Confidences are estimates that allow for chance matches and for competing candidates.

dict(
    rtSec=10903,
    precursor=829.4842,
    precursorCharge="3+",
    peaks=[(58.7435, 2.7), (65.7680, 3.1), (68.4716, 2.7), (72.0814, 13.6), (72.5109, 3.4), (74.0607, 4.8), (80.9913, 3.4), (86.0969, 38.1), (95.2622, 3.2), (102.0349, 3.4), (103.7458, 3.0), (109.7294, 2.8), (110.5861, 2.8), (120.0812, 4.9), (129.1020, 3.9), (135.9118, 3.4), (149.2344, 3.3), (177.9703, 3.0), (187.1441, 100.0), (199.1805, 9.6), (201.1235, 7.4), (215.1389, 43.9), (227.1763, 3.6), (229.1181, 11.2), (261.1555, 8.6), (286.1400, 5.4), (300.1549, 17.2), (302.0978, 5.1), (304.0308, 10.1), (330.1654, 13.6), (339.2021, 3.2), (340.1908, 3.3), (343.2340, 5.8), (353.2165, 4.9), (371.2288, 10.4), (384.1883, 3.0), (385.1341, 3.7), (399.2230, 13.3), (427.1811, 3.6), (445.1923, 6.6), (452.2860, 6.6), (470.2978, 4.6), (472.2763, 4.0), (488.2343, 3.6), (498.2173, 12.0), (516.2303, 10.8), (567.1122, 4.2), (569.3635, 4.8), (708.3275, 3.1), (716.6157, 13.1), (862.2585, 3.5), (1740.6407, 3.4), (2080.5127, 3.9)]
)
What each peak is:
- 74.0607: y1^2+ +K
- 343.2340: y3 +PV
- 227.1763: b2 +LL
- 371.2288: b4 +GS
- 470.2978: b5 +V
- 569.3635: b6 +V
- 129.1020: y1-H2O
- 353.2165: b4-H2O
- 452.2860: b5-H2O
- 199.1805: a2
- 72.0814: V immonium
- 86.0969: L/I immonium
Putative peptide: LLGSVVISQGGVLPHIM(+15.99)AELLPVK
ID confidence: probable
Elemental formula: C114H196N28O31S
Calculated mass: 2485.4342 Da
Intensity explained: 23%
Backbone bonds with an ion: 6 of 23
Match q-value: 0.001
Protein: Histone H2A (CNAG_06747, J9VG26)
Residues: 97-120

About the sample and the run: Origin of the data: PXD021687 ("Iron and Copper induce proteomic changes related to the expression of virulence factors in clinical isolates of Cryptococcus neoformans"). Sample source (organism): Cryptococcus neoformans VNI. Conditions of this sample: strain: clinical isolate 2807 (VNI); material: cytoplasmic protein extract of yeast cells; medium: minimal medium. Protein cleavage by trypsin. Measurements were performed with Q Exactive HF as the instrument.